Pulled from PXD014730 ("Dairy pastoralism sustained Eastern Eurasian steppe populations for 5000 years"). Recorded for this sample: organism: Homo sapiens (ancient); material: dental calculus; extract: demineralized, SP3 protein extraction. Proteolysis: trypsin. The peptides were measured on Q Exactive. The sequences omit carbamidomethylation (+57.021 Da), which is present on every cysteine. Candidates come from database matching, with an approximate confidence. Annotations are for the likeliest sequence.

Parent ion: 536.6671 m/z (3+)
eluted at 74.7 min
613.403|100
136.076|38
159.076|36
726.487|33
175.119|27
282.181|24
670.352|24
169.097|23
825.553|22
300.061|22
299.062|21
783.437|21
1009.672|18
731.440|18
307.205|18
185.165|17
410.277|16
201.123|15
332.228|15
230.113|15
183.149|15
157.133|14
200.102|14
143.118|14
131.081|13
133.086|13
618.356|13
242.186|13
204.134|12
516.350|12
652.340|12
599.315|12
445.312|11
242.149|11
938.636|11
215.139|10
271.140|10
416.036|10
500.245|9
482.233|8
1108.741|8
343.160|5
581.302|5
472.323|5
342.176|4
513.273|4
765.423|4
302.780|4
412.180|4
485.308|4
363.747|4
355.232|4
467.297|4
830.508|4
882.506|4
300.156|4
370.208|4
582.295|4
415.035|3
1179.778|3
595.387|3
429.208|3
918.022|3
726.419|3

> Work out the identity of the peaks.
204.13 (y2 +GK), 332.23 (y3 +K), 445.31 (y4 +L), 516.35 (y5 +A), 613.40 (y6 +P), 307.21 (y6²⁺), 726.49 (y7 +L), 363.75 (y7²⁺), 825.55 (y8 +V), 938.64 (y9 +L), 1009.67 (y10 +A), 1108.74 (y11 +V), 1179.78 (y12 +A), 159.08 (b2 +TG), 230.11 (b3 +A), 429.21 (b5 +AQ), 500.25 (b6 +A), 599.32 (b7 +V), 670.35 (b8 +A), 783.44 (b9 +L), 882.51 (b10 +V), 731.44 (b16²⁺), 355.23 (y7-NH3²⁺), 412.18 (b5-NH3), 482.23 (b6-H2O), 581.30 (b7-H2O), 652.34 (b8-H2O), 765.42 (b9-H2O), 131.08 (a2), 169.10 (internal-PA), 200.10 (internal-AQ), 242.15 (internal-AVA), 242.19 (internal-LK), 271.14 (internal-AAQ), 282.18 (internal-LPA), 342.18 (internal-AAQA), 370.21 (internal-AQAV), 410.28 (internal-PALK), 467.30 (internal-PALKG)

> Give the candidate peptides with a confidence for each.
TGAAQAVALVLPALKGK
ID confidence: 99%

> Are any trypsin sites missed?
Cleavage did not occur after K15; the total is 1.